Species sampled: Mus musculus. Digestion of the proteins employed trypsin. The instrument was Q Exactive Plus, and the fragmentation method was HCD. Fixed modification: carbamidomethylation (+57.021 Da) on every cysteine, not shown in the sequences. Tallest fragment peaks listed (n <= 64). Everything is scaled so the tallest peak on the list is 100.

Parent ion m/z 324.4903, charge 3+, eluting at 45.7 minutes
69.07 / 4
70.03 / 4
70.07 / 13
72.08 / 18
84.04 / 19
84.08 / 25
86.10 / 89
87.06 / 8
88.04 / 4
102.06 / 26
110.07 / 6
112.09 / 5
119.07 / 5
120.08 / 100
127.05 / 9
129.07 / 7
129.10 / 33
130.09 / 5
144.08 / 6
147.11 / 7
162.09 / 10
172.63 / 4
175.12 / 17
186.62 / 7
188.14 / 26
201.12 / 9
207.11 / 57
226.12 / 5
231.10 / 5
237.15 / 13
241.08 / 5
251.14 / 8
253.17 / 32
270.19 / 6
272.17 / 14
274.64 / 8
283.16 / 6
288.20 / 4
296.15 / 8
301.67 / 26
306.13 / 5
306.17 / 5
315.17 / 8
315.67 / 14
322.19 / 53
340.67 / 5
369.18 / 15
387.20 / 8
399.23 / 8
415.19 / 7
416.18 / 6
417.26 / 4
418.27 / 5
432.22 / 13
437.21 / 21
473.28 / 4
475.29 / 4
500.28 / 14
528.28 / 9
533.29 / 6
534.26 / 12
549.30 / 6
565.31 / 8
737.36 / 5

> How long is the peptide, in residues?
Residues: 8.

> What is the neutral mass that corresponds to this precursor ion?
Mass (neutral) 970.449 Da, computed as (m/z − 1.00728) × 3.

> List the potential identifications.
SFGDKDFR (99%)

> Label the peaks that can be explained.
84.08 [K-17 immonium], 88.04 [D immonium], 112.09 [R-17 immonium], 120.08 [F immonium], 175.12 [y1], 207.11 [a2], 274.64 [y4-17^2+], 283.16 [y4^2+], 322.19 [y2], 340.67 [y5^2+], 369.18 [y6^2+], 416.18 [int GDKD], 437.21 [y3], 565.31 [y4], 737.36 [y6]

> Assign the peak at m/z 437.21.
m/z 437.21 represents y3, namely the last 3 residues (DFR), charge 1+.

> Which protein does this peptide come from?
LIM and calponin homology domains-containing protein 1 (Limch1, Q3UH68), residues 38 to 45.

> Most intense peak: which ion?
m/z 120.08 is identified as F immonium, representing the immonium ion of phenylalanine.